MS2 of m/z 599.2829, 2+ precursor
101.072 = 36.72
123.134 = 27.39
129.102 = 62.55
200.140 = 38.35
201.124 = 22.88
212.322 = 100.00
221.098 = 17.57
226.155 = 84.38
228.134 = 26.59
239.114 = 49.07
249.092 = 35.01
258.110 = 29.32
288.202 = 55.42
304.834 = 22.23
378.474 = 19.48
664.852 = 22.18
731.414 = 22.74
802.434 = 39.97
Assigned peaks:
288.202 y2 +LR
731.414 y6
802.434 y7 +A
249.092 b2 +M[+15.9949]T
221.098 a2
Candidates:
1. M[+15.9949]TM[+15.9949]ANSLELR (90%)
Mods: oxidation on M1 and oxidation on M3; Formula: C47H84N14O18S2; Calculated mass: 1196.5529 Da; Error: -1.4 ppm; Matched intensity: 24%; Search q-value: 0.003; Source protein: Asparagine synthetase [glutamine-hydrolyzing] 1 (asnB, P54420); Organism: Bacillus subtilis

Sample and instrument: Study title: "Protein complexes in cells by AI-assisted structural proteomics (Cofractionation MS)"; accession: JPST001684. Species: Bacillus subtilis subsp. subtilis str. 168. Digest: trypsin. MS instrument: Q Exactive.